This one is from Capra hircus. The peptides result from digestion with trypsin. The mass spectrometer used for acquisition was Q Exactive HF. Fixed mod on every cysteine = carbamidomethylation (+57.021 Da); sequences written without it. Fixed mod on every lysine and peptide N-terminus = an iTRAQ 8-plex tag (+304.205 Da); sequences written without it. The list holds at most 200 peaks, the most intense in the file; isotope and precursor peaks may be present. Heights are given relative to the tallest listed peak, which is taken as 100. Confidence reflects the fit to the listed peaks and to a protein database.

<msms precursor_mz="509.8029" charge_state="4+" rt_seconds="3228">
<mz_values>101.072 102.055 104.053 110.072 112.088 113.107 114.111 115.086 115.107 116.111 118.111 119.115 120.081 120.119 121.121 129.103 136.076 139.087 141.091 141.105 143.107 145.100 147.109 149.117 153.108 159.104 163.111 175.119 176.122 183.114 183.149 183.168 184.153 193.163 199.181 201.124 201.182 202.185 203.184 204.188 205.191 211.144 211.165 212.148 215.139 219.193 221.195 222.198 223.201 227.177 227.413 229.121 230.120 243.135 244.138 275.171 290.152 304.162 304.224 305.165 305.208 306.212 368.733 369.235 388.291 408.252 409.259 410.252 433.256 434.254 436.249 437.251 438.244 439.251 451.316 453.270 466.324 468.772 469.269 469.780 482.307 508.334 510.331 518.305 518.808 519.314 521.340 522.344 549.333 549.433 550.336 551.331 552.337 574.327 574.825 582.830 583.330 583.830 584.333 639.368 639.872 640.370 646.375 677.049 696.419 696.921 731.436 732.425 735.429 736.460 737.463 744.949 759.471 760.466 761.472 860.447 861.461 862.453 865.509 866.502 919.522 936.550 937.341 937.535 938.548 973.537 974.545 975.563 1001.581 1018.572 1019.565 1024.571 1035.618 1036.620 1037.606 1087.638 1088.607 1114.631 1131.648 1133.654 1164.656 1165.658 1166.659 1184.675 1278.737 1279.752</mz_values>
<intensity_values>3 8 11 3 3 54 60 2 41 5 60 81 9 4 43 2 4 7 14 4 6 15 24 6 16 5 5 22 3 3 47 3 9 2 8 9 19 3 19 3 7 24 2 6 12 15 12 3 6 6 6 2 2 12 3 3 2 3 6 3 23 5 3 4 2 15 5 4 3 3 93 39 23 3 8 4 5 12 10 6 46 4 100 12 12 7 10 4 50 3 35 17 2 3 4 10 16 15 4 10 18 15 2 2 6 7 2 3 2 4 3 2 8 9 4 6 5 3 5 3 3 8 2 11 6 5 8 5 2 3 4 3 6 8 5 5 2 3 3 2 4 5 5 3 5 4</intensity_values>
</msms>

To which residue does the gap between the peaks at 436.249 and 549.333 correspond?
They sit 113.084 apart, and that matches leucine or isoleucine (L/I) (residue mass 113.084).

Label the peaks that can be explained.
y1 +R at 175.12, y2 +E at 304.16, y3 +K at 736.46, y3^2+ at 368.73, y4 +E at 865.51, y4^2+ at 433.26, y5 +A at 936.55, y5^2+ at 468.77, y6 +V at 1035.62, y6^2+ at 518.31, y7 +E at 1164.66, y7^2+ at 582.83, y8^2+ +L at 639.37, b1 +M at 436.25, b2 +L at 549.33, b3 +P at 646.38, b4 +L at 759.47, b6 +LE at 1001.58, y5-17 at 919.52, y6-17 at 1018.57, y7-17^2+ at 574.33, y10-18^2+ at 735.43, a1 at 408.25, a2 at 521.34, internal PLLE at 453.27, internal PLLEV at 552.34, immonium E at 102.06, immonium M at 104.05, immonium R-17 at 112.09, reporter ion at 113.11, reporter ion at 114.11, reporter ion at 115.11, reporter ion at 116.11, reporter ion at 118.11, reporter ion at 119.12, reporter ion at 120.12, reporter ion at 121.12, y1 isotope at 176.12, a1 isotope at 409.26, b1 isotope at 437.25, y6^2+ isotope at 518.81, y6^2+ 2nd isotope at 519.31, a2 isotope at 522.34, b2 isotope at 550.34, y3 isotope at 737.46, y7 isotope at 1165.66, y7 2nd isotope at 1166.66

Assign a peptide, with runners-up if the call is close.
1. MLPLLEVAEKER 0.99

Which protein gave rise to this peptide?
non-specific serine/threonine protein kinase (HIPK1, A0A8C2RDW3), residues 1125 to 1136 (not unique: other genes encoding it, 1).

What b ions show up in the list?
b1, b2, b3, b4 and b6.

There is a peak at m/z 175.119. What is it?
m/z 175.119 represents y1, namely the last residue (R), charge 1+.